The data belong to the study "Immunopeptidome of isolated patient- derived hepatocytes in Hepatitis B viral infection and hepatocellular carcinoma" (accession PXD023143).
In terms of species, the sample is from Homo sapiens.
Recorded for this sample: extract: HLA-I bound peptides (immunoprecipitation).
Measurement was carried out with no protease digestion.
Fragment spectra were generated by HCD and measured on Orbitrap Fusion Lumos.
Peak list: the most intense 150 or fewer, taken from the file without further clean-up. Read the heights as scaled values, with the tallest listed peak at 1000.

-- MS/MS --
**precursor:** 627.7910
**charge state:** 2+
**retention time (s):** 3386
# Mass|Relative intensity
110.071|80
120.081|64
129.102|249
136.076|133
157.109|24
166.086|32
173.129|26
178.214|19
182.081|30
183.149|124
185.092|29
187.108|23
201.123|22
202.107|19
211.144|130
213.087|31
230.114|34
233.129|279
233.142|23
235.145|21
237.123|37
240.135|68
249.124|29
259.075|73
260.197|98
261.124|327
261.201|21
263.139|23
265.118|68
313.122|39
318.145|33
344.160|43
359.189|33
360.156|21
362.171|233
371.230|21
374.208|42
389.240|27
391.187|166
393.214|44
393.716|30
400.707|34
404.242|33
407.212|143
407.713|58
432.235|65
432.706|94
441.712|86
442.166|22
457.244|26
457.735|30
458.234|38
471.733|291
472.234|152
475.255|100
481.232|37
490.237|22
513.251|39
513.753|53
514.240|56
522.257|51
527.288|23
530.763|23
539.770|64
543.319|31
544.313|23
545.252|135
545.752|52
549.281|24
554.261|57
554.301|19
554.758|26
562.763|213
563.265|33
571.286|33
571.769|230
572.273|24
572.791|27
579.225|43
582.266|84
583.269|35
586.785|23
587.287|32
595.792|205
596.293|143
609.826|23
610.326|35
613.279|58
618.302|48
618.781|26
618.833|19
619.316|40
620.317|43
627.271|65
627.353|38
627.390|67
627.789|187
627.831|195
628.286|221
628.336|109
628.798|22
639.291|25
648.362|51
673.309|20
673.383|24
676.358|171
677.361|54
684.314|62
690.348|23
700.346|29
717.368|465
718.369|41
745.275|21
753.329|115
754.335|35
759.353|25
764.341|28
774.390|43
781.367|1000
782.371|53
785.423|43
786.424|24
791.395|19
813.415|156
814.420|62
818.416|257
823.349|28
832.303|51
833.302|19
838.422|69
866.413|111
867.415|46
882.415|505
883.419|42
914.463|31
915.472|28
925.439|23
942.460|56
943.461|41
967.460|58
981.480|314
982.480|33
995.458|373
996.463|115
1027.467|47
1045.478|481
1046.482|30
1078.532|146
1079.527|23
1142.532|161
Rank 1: RQFPFHEM(+15.99)F, probability 0.90
Modifications: oxidation on M8 | Monoisotopic mass: 1253.5652 Da | Error: +1.8 ppm | Share of listed intensity explained: 22% | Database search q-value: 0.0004 | Neutral mass: 1253.567 Da | Order not shown by the fragments: R1-F3, P4-F5
Assignments:
y1	166.09
y2	313.12
y3	442.17
y4	579.23
y6	823.35
b3	432.24
b5	676.36
b6	813.42
b6(2+)	407.21
b7	942.46
b7(2+)	471.73
b8(2+)	545.25
y2-CH4SO	249.12
y6-CH4SO	759.35
b7-NH3	925.44
a3	404.24
a5	648.36
a6	785.42
a7	914.46
p-CH4SO(2+)	595.79
p-H2O(2+)	618.78
p(2+)	627.79
Imm-H	110.07
Imm-F	120.08
b6(2+) M+1	407.71
b7(2+) M+1	472.23
b8(2+) M+1	545.75
p-CH4SO(2+) M+1	596.29
p(2+) M+1	628.29
b5 M+1	677.36
a6 M+1	786.42
b6 M+1	814.42
a7 M+1	915.47
b7 M+1	943.46